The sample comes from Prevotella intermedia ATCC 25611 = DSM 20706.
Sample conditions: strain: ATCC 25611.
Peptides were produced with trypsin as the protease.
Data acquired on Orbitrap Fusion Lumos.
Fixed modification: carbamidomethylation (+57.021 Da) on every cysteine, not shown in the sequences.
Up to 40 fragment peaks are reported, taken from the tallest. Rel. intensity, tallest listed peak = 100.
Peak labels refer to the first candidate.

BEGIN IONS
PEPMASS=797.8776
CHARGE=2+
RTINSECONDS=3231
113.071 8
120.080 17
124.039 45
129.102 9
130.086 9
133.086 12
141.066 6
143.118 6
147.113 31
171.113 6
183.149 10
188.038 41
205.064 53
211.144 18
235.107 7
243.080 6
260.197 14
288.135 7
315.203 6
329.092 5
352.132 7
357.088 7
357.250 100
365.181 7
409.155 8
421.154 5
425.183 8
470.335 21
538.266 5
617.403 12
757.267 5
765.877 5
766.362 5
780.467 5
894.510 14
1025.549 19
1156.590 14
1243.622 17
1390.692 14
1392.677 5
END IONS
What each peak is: 120.080 = imm F | 129.102 = y(1)-H2O | 130.086 = y(1)-NH3 | 141.066 = b(2)-CH4SO | 147.113 = y(1) | 183.149 = int(LP-CO) | 205.064 = b(2) | 211.144 = int(LP) | 235.107 = int(FS) | 260.197 = y(2) | 288.135 = b(3)-CH4SO | 352.132 = b(3) | 357.250 = y(3) | 409.155 = int(MNY) | 421.154 = b(4)-H2O | 425.183 = int(NYF) | 470.335 = y(4) | 538.266 = int(NYFL) | 617.403 = y(5) | 765.877 = p-CH4SO^2 | 780.467 = y(6) | 894.510 = y(7) | 1025.549 = y(8) | 1156.590 = y(9) | 1243.622 = y(10) | 1390.692 = y(11)
First choice: GM[Oxidation]FSMMNYFLPLK
Estimated probability: 99%
Chemical formula: C74H111N15O18S3
Mass error: +0.8 ppm
Matched intensity: 73%
Cleavages seen: 11 of 12
Protein's organism: Prevotella intermedia
Precursor neutral mass: 1593.741 Da
Order taken from the database: G1-M2